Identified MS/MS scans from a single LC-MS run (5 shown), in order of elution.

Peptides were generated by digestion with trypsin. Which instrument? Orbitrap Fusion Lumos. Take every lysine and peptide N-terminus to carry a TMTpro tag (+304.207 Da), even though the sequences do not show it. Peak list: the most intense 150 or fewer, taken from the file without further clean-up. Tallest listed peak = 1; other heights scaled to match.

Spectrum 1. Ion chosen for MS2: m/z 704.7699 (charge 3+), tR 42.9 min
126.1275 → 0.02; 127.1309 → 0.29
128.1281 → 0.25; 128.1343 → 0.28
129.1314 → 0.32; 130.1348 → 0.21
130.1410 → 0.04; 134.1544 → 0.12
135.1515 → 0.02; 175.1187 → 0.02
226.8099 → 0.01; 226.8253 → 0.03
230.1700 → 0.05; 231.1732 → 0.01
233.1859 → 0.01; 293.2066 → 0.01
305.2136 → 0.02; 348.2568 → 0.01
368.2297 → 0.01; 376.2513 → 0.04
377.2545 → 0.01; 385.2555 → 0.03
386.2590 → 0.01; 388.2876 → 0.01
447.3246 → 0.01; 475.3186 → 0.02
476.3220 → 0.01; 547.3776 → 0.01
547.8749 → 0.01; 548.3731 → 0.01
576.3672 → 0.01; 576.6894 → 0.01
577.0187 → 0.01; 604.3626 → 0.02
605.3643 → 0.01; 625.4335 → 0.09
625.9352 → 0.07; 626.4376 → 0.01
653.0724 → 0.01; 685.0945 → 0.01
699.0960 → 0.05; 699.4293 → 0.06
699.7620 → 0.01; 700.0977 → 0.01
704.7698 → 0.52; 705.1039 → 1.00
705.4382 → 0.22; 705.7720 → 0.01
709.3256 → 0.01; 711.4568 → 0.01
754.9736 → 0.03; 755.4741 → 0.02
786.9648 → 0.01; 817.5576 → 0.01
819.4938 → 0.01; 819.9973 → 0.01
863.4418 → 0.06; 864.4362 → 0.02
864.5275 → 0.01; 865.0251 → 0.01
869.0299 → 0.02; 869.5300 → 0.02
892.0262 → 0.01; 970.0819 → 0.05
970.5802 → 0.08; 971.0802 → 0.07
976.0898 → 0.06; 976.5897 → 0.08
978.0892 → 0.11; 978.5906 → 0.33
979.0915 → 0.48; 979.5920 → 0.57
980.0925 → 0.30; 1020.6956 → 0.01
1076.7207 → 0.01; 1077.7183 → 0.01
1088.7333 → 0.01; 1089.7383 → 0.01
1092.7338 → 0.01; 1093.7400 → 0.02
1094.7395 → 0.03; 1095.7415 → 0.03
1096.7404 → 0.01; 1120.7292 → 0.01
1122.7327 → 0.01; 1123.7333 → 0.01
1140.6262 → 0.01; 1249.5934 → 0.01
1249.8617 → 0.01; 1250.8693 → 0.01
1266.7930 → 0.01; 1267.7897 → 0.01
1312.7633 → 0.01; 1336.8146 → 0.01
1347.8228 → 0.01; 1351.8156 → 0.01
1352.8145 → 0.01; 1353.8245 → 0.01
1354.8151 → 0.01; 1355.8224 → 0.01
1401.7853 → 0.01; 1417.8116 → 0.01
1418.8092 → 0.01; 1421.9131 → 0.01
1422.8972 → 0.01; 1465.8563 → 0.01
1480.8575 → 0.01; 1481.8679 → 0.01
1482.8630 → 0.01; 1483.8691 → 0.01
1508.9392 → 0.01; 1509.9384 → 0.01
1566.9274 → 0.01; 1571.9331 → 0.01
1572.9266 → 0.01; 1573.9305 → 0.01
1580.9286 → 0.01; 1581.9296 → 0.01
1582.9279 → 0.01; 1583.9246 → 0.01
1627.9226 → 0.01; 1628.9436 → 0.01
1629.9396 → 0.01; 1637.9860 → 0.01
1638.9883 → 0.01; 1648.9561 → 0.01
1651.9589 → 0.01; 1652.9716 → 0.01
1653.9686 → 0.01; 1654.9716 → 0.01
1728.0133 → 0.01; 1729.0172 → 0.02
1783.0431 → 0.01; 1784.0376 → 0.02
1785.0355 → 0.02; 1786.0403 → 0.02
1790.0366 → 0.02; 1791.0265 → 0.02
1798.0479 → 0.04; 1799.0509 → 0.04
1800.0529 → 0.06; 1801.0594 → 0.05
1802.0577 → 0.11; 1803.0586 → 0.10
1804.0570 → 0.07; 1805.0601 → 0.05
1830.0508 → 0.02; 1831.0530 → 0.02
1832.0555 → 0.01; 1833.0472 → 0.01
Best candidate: AVESGDKKPLR (high)
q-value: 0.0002
Peaks accounted for: 175.1187 = y1 | 385.2555 = y3 | 817.5576 = y4 | 1249.8617 = y5 | 625.4335 = y5(2+) | 1421.9131 = y7 | 711.4568 = y7(2+) | 1508.9392 = y8 | 754.9736 = y8(2+) | 1637.9860 = y9 | 819.4938 = y9(2+) | 869.0299 = y10(2+) | 376.2513 = b1 | 475.3186 = b2 | 604.3626 = b3 | 863.4418 = b6 | 864.5275 = b8(2+) | 368.2297 = y3-NH3 | 348.2568 = a1 | 447.3246 = a2 | 576.3672 = a3 | 699.0960 = parent-NH3(3+) | 704.7698 = parent(3+) | 305.2136 = cleaved tag | 126.1275 = reporter ion | 127.1309 = reporter ion | 128.1281 = reporter ion | 128.1343 = reporter ion | 129.1314 = reporter ion | 130.1348 = reporter ion | 130.1410 = reporter ion | 134.1544 = reporter ion | 135.1515 = reporter ion | 377.2545 = b1 iso1 | 386.2590 = y3 iso1 | 476.3220 = b2 iso1 | 605.3643 = b3 iso1 | 625.9352 = y5(2+) iso1 | 626.4376 = y5(2+) iso2 | 699.4293 = parent-NH3(3+) iso1 | 699.7620 = parent-NH3(3+) iso2 | 700.0977 = parent-NH3(3+) iso3 | 705.1039 = parent(3+) iso1 | 705.4382 = parent(3+) iso2 | 705.7720 = parent(3+) iso3 | 755.4741 = y8(2+) iso1 | 819.9973 = y9(2+) iso1 | 865.0251 = b8(2+) iso1 | 869.5300 = y10(2+) iso1 | 1250.8693 = y5 iso1 | 1509.9384 = y8 iso1 | 1638.9883 = y9 iso1

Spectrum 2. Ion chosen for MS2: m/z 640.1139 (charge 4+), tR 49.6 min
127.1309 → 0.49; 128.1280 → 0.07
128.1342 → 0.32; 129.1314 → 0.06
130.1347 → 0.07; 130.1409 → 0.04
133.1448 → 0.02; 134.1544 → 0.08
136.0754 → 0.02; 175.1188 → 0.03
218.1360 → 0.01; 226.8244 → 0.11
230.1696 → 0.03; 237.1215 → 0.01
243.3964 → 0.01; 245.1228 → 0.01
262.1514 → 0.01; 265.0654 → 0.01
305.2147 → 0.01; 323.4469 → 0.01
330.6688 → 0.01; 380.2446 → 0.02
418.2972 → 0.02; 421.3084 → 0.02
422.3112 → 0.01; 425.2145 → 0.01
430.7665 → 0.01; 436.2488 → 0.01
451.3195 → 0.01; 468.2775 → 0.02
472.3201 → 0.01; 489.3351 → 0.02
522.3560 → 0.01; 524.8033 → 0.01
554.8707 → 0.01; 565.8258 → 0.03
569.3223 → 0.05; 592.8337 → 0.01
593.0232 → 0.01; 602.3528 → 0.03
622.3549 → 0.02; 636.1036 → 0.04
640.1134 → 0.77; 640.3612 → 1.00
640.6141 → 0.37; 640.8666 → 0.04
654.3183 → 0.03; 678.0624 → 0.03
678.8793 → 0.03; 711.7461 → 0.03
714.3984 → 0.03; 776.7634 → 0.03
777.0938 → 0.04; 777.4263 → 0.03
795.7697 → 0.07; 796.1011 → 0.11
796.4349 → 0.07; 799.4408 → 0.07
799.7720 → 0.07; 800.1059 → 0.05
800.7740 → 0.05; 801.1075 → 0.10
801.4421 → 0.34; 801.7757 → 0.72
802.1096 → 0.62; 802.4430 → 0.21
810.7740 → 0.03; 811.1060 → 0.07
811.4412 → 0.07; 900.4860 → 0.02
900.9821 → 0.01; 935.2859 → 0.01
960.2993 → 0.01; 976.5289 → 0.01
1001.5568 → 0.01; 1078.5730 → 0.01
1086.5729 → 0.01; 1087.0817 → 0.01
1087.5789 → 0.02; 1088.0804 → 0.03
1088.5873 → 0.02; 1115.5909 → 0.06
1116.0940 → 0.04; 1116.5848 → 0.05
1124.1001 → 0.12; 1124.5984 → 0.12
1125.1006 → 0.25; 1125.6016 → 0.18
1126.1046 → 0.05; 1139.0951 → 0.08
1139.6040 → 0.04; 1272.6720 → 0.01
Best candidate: IANRELEANGKVGATYSR (fairly high)
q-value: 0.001
Peaks accounted for: 175.1188 = y1 | 262.1514 = y2 | 425.2145 = y3 | 654.3183 = y6 | 678.8793 = y10(2+) | 714.3984 = y11(2+) | 418.2972 = b1 | 489.3351 = b2 | 380.2446 = b4(2+) | 565.8258 = b7(2+) | 602.3528 = b11(3+) | 678.0624 = b14(3+) | 711.7461 = b15(3+) | 245.1228 = y2-NH3 | 436.2488 = b5-NH3(2+) | 592.8337 = b8-NH3(2+) | 640.1134 = parent(4+) | 136.0754 = Imm-Y | 305.2147 = cleaved tag | 127.1309 = reporter ion | 128.1280 = reporter ion | 128.1342 = reporter ion | 129.1314 = reporter ion | 130.1347 = reporter ion | 130.1409 = reporter ion | 133.1448 = reporter ion | 134.1544 = reporter ion | 640.3612 = parent(4+) iso1 | 640.6141 = parent(4+) iso2 | 640.8666 = parent(4+) iso3

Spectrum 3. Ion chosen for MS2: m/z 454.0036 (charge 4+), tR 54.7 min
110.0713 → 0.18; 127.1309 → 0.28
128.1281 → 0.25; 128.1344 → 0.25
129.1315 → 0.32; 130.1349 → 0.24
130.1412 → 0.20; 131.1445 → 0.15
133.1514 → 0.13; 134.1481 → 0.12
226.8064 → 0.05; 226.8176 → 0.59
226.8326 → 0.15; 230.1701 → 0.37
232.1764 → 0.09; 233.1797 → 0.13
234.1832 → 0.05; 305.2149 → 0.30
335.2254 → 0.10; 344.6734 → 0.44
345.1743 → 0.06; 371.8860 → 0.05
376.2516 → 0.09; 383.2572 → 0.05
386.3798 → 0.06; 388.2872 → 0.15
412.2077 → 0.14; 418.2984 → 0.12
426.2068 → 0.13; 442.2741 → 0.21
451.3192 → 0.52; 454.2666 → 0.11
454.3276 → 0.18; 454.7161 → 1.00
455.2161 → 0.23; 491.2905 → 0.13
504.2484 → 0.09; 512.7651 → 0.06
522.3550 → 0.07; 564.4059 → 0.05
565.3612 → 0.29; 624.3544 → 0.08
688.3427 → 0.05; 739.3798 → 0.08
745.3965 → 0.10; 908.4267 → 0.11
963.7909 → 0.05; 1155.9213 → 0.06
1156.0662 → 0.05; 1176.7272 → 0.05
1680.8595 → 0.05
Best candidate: HMDYGVQINK (high)
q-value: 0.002
Peaks accounted for: 451.3192 = y1 | 565.3612 = y2 | 442.2741 = b1 | 688.3427 = b3 | 344.6734 = b3(2+) | 426.2068 = b4(2+) | 908.4267 = b5 | 504.2484 = b6(2+) | 110.0713 = Imm-H | 305.2149 = cleaved tag | 127.1309 = reporter ion | 128.1281 = reporter ion | 128.1344 = reporter ion | 129.1315 = reporter ion | 130.1349 = reporter ion | 130.1412 = reporter ion | 131.1445 = reporter ion | 133.1514 = reporter ion | 134.1481 = reporter ion | 345.1743 = b3(2+) iso1

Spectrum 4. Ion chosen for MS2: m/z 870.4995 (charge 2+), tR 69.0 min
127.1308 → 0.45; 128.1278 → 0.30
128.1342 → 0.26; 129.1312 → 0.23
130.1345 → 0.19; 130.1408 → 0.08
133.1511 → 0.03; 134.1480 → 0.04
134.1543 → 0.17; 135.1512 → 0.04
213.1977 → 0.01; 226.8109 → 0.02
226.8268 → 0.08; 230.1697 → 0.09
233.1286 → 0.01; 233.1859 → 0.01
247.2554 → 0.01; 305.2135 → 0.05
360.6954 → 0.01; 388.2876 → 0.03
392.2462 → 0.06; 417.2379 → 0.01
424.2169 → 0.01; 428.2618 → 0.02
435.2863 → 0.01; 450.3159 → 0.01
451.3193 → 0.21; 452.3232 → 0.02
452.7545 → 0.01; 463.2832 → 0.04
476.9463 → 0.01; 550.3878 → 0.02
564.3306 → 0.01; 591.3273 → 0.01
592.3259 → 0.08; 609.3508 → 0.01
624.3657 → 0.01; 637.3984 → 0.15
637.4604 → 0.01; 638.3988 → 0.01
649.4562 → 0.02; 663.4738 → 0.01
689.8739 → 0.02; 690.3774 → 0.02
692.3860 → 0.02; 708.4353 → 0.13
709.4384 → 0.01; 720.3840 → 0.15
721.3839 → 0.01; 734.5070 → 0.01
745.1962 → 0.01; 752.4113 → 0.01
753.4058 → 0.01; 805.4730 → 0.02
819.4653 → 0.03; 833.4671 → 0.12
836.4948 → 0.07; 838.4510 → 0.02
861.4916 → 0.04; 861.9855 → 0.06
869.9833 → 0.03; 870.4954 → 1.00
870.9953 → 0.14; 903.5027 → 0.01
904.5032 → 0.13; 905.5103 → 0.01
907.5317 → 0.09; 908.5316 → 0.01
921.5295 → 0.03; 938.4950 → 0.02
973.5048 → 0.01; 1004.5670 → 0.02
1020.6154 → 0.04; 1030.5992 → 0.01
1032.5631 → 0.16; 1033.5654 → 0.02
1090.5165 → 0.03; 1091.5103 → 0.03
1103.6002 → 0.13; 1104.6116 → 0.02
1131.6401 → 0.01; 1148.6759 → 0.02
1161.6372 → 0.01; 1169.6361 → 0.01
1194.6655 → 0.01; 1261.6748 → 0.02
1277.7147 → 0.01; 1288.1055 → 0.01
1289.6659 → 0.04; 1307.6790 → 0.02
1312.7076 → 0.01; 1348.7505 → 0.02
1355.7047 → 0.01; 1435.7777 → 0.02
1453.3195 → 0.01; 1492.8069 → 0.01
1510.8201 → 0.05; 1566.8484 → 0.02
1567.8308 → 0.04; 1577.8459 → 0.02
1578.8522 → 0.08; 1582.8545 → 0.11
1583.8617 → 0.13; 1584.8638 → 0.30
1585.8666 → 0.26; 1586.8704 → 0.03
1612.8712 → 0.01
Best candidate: SAEQLAQAWK (high)
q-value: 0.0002
Peaks accounted for: 451.3193 = y1 | 637.3984 = y2 | 708.4353 = y3 | 836.4948 = y4 | 907.5317 = y5 | 1020.6154 = y6 | 1148.6759 = y7 | 1277.7147 = y8 | 1348.7505 = y9 | 392.2462 = b1 | 463.2832 = b2 | 592.3259 = b3 | 720.3840 = b4 | 833.4671 = b5 | 904.5032 = b6 | 1032.5631 = b7 | 1103.6002 = b8 | 819.4653 = y4-NH3 | 1131.6401 = y7-NH3 | 435.2863 = a2 | 564.3306 = a3 | 692.3860 = a4 | 805.4730 = a5 | 1004.5670 = a7 | 861.4916 = parent-H2O(2+) | 861.9855 = parent-NH3(2+) | 870.4954 = parent(2+) | 305.2135 = cleaved tag | 127.1308 = reporter ion | 128.1278 = reporter ion | 128.1342 = reporter ion | 129.1312 = reporter ion | 130.1345 = reporter ion | 130.1408 = reporter ion | 133.1511 = reporter ion | 134.1480 = reporter ion | 134.1543 = reporter ion | 135.1512 = reporter ion | 452.3232 = y1 iso1 | 638.3988 = y2 iso1 | 709.4384 = y3 iso1 | 721.3839 = b4 iso1 | 870.9953 = parent(2+) iso1 | 905.5103 = b6 iso1 | 908.5316 = y5 iso1 | 1033.5654 = b7 iso1 | 1104.6116 = b8 iso1

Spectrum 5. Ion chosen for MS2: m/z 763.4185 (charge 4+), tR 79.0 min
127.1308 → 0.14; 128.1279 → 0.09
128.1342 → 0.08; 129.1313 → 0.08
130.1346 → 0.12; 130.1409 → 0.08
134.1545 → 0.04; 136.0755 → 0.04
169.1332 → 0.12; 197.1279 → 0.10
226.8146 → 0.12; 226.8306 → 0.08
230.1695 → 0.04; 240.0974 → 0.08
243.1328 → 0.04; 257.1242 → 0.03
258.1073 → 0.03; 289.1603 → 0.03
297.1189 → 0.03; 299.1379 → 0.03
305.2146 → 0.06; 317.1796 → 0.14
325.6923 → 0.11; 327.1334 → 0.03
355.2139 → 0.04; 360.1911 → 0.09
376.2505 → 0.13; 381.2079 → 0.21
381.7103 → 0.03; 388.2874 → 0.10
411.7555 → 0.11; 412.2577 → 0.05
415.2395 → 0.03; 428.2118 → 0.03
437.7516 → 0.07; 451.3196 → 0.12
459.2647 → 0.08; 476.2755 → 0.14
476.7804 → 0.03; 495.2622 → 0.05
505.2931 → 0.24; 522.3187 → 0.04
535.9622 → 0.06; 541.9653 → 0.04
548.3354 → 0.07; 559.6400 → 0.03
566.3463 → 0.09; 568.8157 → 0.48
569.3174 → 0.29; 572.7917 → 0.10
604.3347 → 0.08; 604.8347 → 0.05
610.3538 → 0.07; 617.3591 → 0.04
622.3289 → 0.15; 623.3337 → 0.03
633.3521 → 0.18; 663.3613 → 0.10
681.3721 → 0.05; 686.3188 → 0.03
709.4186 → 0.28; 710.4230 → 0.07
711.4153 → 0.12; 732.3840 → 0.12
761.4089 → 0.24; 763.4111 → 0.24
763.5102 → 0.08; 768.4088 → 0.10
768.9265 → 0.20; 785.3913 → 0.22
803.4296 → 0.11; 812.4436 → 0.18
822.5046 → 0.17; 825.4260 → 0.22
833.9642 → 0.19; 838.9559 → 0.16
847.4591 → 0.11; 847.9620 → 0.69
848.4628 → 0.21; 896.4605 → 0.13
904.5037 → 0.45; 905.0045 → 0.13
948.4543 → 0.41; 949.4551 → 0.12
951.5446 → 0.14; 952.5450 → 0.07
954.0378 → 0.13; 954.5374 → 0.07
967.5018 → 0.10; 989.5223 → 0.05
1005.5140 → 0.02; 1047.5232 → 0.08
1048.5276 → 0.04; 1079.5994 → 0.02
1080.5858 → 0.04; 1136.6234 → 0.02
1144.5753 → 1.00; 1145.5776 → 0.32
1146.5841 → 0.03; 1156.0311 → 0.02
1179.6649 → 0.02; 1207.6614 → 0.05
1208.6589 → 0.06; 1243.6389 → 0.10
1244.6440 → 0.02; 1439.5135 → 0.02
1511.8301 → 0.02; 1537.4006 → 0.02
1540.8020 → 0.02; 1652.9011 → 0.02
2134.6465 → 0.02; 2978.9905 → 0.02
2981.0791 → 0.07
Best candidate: AEQQLDKDSAIVPVYYYVNAR (high)
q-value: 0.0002
Peaks accounted for: 459.2647 = y4 | 622.3289 = y5 | 785.3913 = y6 | 948.4543 = y7 | 1047.5232 = y8 | 1144.5753 = y9 | 572.7917 = y9(2+) | 1243.6389 = y10 | 376.2505 = b1 | 505.2931 = b2 | 633.3521 = b3 | 761.4089 = b4 | 989.5223 = b6 | 711.4153 = b7(2+) | 768.9265 = b8(2+) | 812.4436 = b9(2+) | 847.9620 = b10(2+) | 904.5037 = b11(2+) | 954.0378 = b12(2+) | 1136.6234 = y17-H2O(2+) | 838.9559 = b10-H2O(2+) | 763.4111 = parent(4+) | 169.1332 = internal-VP-CO | 197.1279 = internal-VP | 240.0974 = internal-EQ-H2O | 257.1242 = internal-QQ | 258.1073 = internal-EQ | 299.1379 = internal-YY-CO | 327.1334 = internal-YY | 360.1911 = internal-PVY | 548.3354 = internal-DK | 663.3613 = internal-DKD | 686.3188 = internal-PVYYY | 136.0755 = Imm-Y | 305.2146 = cleaved tag | 127.1308 = reporter ion | 128.1279 = reporter ion | 128.1342 = reporter ion | 129.1313 = reporter ion | 130.1346 = reporter ion | 130.1409 = reporter ion | 134.1545 = reporter ion | 623.3337 = y5 iso1 | 848.4628 = b10(2+) iso1 | 905.0045 = b11(2+) iso1 | 949.4551 = y7 iso1 | 954.5374 = b12(2+) iso1 | 1048.5276 = y8 iso1 | 1145.5776 = y9 iso1 | 1146.5841 = y9 iso2 | 1244.6440 = y10 iso1
Probable co-eluting peptide: FSAVLEQGAIAAGSDDK, charge 3, m/z 763.09; its peaks: 451.3196 = y1 | 566.3463 = y2 | 610.3538 = b3 | 681.3721 = y3 | 709.4186 = b4 | 768.4088 = y4 | 822.5046 = b5 | 825.4260 = y5 | 896.4605 = y6 | 951.5446 = b6 | 967.5018 = y7 | 1079.5994 = b7 | 1080.5858 = y8 | 1207.6614 = b9